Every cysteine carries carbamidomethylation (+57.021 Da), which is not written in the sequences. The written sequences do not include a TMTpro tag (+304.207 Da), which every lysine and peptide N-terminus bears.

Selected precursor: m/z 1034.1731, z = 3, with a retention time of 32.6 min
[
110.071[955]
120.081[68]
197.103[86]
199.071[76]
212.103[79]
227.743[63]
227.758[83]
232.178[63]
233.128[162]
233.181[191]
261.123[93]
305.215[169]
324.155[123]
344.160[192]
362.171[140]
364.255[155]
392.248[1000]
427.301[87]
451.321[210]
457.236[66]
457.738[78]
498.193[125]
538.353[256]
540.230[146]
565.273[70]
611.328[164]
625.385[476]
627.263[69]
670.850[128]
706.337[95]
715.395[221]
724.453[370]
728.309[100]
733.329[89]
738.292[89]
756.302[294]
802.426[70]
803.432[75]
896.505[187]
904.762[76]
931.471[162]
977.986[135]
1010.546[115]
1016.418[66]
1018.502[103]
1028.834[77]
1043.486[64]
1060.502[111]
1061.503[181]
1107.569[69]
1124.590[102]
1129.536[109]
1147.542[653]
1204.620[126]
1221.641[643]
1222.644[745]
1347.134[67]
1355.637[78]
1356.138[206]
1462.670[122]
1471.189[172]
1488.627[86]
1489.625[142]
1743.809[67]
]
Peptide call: SPPESESEPYTFSHPNNGDVSSK (near certain, 99%)
Mods: only the fixed ones
Molecular formula: C122[13C]14H204N30[15N]4O48
Calculated mass: 3099.4918 Da
Precursor mass error: +1.8 ppm
From protein: CUB domain-containing protein 1 (CDCP1, Q9H5V8)
Residues: 797-819
Organism: Homo sapiens
Neutral mass: 3099.497 Da
Peak identities:
392.248  b1
110.071  immonium H
1222.644  y9 isotope
1147.542  b8
1221.641  y9
625.385  y3
724.453  y4
538.353  y2
715.395  b4
451.321  y1
344.160  internal PYT-H2O
896.505  y6
305.215  whole tag
611.328  y9^2+
931.471  b6
233.128  internal PY-CO
364.255  a1
540.230  internal PPESE
362.171  internal PYT
670.850  y10-H2O^2+
1204.620  y9-NH3
498.193  internal PNNGD
324.155  internal PPE
1010.546  y7
1129.536  b8-H2O
1018.502  b7
1124.590  y8
261.123  internal PY
733.329  internal PYTFSH
212.103  internal PN
802.426  b5
1107.569  y8-NH3
627.263  internal PPESES
120.081  immonium F

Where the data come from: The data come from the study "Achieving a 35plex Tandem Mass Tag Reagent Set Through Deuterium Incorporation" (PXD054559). The origin of the sample is Homo sapiens. The sample: material: cells. The proteins underwent trypsin digestion. These are HCD spectra.